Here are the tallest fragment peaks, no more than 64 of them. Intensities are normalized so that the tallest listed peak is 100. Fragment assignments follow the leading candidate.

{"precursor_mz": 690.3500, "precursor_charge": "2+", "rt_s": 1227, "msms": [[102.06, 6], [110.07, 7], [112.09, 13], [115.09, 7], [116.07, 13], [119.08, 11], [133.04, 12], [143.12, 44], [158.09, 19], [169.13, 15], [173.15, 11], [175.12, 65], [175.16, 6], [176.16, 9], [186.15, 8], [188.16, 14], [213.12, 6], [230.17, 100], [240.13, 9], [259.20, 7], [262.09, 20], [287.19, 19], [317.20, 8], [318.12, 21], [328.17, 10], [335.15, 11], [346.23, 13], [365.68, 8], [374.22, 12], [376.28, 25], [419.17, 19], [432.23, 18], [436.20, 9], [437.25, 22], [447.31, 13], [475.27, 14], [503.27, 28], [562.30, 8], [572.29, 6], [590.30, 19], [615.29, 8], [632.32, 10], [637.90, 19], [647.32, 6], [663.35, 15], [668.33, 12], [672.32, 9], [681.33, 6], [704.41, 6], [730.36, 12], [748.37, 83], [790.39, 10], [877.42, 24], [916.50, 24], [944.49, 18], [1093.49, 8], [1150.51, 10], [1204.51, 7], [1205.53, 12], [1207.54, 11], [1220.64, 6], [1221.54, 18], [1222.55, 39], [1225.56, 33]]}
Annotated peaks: 175.12 y1, 335.15 y2, 436.20 y3, 632.32 y5, 790.39 y7, 877.42 y8, 1093.49 y10, 287.19 b1, 374.22 b2, 503.27 b3, 590.30 b4, 748.37 b6, 944.49 b8, 158.09 y1-NH3, 318.12 y2-NH3, 419.17 y3-NH3, 615.29 y5-NH3, 672.32 y6-NH3, 572.29 b4-H2O, 730.36 b6-H2O, 259.20 a1, 346.23 a2, 475.27 a3, 562.30 a4, 916.50 a8, 262.09 int. TC(+57.02), 102.06 E immonium, 112.09 R-NH3 immonium, 133.04 C(cam) immonium, 230.17 whole tag
First choice: (+229.16)-GSESTGPVTC(+57.02)R (0.90)
Modified residues: a TMT 6/10/11-plex tag on the N-terminus and carbamidomethylation on C10 | Share of listed intensity explained: 58% | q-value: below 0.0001 | Protein: Titin (Ttn, A2ASS6) | Species: Mus musculus | Observed mass: 1378.685 Da

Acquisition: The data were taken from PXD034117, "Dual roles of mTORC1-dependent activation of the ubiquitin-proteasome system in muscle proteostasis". Biological source: Mus musculus. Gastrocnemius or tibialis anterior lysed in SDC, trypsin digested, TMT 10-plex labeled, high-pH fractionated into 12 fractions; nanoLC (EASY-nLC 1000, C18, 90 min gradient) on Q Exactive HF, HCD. Sample details: material: skeletal muscle. The proteins had been digested by trypsin. What were the spectra measured on? Q Exactive HF.